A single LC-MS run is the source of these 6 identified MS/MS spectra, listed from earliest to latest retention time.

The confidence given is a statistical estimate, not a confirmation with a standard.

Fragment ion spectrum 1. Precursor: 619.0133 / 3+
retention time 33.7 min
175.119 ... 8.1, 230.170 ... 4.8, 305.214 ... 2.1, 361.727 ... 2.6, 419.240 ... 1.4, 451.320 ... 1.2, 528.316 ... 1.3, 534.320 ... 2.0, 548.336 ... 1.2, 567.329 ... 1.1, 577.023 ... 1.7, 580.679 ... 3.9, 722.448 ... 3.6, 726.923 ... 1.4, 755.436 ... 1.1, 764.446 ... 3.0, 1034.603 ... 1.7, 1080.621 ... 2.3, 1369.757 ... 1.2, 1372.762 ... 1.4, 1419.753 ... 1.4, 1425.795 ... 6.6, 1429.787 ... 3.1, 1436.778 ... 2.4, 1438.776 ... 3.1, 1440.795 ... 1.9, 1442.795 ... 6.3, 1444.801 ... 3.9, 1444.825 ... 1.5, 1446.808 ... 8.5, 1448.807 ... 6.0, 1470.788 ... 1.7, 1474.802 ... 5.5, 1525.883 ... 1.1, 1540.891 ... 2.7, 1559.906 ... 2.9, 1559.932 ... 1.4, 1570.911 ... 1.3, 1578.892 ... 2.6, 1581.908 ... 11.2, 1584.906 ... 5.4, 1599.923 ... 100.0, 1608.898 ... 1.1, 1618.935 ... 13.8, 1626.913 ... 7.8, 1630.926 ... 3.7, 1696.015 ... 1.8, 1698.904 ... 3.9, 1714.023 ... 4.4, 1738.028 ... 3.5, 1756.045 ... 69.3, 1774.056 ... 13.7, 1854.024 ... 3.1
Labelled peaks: 175.119 (y1 +R), 722.448 (y3 +K(+304.21)D), 361.727 (y3 2+), 419.240 (y4 2+ +D), 1436.778 (y6 +K(+304.21)S(+79.97)), 1419.753 (y6-NH3), 305.214 (intact tag)
Peptide: (+304.21)-GGK(+304.21)S(+79.97)DK(+304.21)DR
Match probability: 90%
Other possibilities: none

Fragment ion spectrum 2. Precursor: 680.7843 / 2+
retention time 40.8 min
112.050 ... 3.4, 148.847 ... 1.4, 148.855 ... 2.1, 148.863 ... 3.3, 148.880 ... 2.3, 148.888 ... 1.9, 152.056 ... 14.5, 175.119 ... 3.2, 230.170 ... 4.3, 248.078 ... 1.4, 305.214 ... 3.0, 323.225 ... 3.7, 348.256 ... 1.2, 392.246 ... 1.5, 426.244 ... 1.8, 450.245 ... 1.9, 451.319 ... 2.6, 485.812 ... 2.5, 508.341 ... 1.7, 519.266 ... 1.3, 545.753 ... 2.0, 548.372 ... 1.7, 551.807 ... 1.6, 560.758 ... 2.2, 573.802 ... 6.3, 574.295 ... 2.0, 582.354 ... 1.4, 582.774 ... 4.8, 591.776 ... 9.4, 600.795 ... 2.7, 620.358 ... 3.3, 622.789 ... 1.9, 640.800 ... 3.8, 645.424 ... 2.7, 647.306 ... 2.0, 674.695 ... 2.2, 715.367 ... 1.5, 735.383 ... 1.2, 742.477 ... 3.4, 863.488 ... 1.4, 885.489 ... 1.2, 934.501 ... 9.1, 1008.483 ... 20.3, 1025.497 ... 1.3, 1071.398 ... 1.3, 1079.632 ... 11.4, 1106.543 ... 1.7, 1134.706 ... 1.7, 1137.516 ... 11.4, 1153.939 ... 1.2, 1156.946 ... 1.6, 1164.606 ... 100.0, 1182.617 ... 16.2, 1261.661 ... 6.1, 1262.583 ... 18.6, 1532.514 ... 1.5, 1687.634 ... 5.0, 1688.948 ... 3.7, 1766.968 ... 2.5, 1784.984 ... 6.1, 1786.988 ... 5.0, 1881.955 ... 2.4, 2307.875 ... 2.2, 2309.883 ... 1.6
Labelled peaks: 175.119 (y1 +R), 450.245 (y3 +QF), 392.246 (b1 +(+304.21)-S), 519.266 (y4-H3PO4), 305.214 (intact tag)
Peptide: (+304.21)-SQGS(+79.97)S(+79.97)QFR
Match probability: 85%
Other possibilities: (+304.21)-S(+79.97)QGSS(+79.97)QFR, probability 5%
These differ only in where the modification sits.

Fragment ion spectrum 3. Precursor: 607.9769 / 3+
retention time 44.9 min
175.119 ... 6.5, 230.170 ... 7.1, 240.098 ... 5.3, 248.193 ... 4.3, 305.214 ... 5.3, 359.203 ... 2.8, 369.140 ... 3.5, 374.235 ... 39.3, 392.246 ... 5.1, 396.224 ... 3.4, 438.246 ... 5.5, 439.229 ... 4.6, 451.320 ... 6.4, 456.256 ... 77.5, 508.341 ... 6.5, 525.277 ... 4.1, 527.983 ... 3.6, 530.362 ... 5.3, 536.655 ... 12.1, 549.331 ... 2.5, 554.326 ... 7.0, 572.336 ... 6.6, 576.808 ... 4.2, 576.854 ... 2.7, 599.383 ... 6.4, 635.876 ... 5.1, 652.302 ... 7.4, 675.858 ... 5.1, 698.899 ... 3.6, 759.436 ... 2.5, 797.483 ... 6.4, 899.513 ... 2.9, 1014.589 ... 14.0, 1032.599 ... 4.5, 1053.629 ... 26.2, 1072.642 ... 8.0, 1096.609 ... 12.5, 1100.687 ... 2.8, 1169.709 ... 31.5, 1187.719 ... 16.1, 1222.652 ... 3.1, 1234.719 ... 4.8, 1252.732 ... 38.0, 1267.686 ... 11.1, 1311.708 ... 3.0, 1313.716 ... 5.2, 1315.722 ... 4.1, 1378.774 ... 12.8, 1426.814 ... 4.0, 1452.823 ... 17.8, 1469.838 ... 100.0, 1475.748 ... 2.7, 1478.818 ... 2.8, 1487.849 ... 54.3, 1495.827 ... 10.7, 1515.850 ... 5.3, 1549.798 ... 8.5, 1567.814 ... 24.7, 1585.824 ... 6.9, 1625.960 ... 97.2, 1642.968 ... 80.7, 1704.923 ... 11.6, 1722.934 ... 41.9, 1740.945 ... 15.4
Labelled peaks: 175.119 (y1 +R), 359.203 (y3 +PS), 456.256 (y4 +P), 576.808 (y7 2+ +PK(+304.21)S(+79.97)), 675.858 (y9 2+ +PT), 438.246 (y4-H2O), 439.229 (y4-NH3), 525.277 (y5-H3PO4), 1252.732 (y9-H3PO4), 572.336 (b3-H3PO4), 652.302 (b3-H2O), 305.214 (intact tag)
Peptide: (+304.21)-S(+79.97)PTPK(+304.21)S(+79.97)PPSR
Match probability: 95%
Other possibilities: none

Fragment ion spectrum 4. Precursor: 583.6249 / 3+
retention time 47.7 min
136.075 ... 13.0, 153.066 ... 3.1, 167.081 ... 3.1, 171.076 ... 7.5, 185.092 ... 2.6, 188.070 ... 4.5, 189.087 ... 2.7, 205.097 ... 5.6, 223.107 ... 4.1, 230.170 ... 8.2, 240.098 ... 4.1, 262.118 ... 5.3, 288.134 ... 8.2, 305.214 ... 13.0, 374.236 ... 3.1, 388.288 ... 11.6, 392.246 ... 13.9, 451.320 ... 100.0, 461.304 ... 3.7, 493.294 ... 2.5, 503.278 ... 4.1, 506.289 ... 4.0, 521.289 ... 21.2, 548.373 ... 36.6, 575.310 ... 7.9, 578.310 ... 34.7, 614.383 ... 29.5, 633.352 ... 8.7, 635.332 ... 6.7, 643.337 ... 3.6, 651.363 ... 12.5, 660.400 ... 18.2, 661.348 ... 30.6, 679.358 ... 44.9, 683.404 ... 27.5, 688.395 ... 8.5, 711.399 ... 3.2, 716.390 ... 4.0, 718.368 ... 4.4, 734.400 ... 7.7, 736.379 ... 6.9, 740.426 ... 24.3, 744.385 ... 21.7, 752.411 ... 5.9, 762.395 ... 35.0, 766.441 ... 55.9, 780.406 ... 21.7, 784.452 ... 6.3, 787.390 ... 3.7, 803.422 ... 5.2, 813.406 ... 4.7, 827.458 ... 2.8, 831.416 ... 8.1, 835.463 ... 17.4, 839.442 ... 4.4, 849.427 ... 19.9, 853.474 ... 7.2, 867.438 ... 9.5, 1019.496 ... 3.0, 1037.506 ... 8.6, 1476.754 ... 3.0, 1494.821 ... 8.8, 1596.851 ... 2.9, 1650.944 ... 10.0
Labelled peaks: 451.320 (y1 +K(+304.21)), 614.383 (y2 +Y), 392.246 (b1 +(+304.21)-S), 521.289 (b2 +E), 578.310 (b3 +G), 679.358 (b4 +T), 780.406 (b5 +T), 867.438 (b6 +S), 683.404 (y3-H3PO4), 784.452 (y4-H3PO4), 503.278 (b2-H2O), 661.348 (b4-H2O), 762.395 (b5-H2O), 849.427 (b6-H2O), 1037.506 (b8-H3PO4), 493.294 (a2), 651.363 (a4), 752.411 (a5), 839.442 (a6), 171.076 (internal TS-H2O), 189.087 (internal TS), 136.075 (imm Y), 305.214 (intact tag)
Peptide: (+304.21)-SEGTTSTS(+79.97)YK(+304.21)
Match probability: 95%
Other possibilities: none

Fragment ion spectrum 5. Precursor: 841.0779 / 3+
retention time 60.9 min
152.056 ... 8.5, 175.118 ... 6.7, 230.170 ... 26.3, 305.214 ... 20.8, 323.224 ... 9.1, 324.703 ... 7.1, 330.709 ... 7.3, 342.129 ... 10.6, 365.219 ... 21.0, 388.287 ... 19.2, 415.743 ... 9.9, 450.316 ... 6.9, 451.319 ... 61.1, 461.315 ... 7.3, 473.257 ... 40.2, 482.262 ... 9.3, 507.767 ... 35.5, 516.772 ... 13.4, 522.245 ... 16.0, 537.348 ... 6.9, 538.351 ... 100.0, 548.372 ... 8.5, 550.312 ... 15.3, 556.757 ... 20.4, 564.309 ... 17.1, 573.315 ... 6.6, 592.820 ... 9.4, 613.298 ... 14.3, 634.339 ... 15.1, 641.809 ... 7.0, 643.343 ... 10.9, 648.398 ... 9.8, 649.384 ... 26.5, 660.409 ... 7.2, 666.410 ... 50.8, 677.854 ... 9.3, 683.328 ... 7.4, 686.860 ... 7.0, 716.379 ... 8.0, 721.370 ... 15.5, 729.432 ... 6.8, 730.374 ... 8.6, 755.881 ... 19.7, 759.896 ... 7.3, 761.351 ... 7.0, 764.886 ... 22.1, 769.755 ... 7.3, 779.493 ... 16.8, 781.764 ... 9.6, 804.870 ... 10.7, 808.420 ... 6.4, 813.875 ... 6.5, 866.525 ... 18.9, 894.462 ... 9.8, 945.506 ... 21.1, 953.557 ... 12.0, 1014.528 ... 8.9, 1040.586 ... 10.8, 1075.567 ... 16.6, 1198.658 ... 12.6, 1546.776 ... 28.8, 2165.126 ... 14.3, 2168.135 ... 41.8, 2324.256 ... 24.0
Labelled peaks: 451.319 (y1 +K(+304.21)), 538.351 (y2 +S), 666.410 (y3 +Q), 779.493 (y4 +L), 866.525 (y5 +S), 953.557 (y6 +S), 1040.586 (y7 +S), 1198.658 (y9 +GT), 461.315 (b1 +(+304.21)-R), 660.409 (b3 +AQ), 330.709 (b3 2+), 522.245 (b6 2+ +S(+79.97)TD), 648.398 (y3-H2O), 649.384 (y3-NH3), 324.703 (y3-H2O 2+), 729.432 (b4-H3PO4), 365.219 (b4-H3PO4 2+), 415.743 (b5-H3PO4 2+), 945.506 (b6-H3PO4), 473.257 (b6-H3PO4 2+), 556.757 (b7-H3PO4 2+), 613.298 (b8-H3PO4 2+), 641.809 (b9-H3PO4 2+), 808.420 (parent-H3PO4 3+), 305.214 (intact tag)
Peptide: (+304.21)-RAQS(+79.97)TDS(+79.97)LGTSSSLQSK(+304.21)
Match probability: 98%
Other possibilities: none

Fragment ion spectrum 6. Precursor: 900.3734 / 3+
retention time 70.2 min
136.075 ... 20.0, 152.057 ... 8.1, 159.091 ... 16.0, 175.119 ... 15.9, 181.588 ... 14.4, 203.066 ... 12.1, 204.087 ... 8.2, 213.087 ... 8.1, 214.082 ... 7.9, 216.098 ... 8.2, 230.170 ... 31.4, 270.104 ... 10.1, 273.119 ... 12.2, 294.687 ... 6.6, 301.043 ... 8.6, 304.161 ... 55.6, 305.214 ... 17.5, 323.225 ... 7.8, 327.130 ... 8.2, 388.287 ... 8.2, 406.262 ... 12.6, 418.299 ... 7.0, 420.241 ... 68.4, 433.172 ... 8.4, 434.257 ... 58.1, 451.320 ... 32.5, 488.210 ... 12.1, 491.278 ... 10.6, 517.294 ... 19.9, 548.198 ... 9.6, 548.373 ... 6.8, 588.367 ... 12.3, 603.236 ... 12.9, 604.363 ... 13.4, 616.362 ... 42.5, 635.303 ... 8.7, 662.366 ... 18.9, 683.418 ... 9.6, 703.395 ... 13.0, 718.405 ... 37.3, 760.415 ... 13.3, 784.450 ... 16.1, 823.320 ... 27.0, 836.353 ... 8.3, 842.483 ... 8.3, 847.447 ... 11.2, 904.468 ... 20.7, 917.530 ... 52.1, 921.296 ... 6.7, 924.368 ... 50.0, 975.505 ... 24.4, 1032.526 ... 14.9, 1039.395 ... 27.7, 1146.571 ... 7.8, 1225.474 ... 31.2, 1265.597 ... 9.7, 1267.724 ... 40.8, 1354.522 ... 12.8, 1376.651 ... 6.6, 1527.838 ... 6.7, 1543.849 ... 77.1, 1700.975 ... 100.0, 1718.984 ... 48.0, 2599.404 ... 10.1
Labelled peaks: 175.119 (y1 +R), 304.161 (y2 +E), 921.296 (y7), 420.241 (b1 +(+304.21)-D), 517.294 (b2 +P), 616.362 (b3 +V), 703.395 (b4 +S), 760.415 (b5 +G), 847.447 (b6 +S), 904.468 (b7 +G), 975.505 (b8 +A), 1032.526 (b9 +G), 1146.571 (b10 +N), 1376.651 (b12 +TE), 488.210 (y4-H3PO4), 603.236 (y5-H3PO4), 823.320 (y7-H3PO4), 924.368 (y8-H3PO4), 1039.395 (y9-H3PO4), 1225.474 (y10-H3PO4), 1354.522 (y11-H3PO4), 588.367 (a3), 216.098 (internal NT), 273.119 (internal GNT), 136.075 (imm Y), 159.091 (imm W), 305.214 (intact tag)
Peptide: (+304.21)-DPVSGSGAGNTEWDTGYDS(+79.97)DER
Match probability: 99%
Other possibilities: none

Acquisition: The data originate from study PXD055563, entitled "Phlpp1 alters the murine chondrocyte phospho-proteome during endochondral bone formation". Sample from Mus musculus. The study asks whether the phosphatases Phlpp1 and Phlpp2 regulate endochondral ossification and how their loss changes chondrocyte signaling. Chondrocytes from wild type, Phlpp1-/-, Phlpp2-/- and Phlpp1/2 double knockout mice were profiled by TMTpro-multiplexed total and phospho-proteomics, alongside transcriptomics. Sample details: material: chondrocytes; extract: phosphopeptide enriched (Fe-NTA); fraction: 04. Protease for the digest: trypsin. The instrument in this experiment was Orbitrap Fusion Lumos.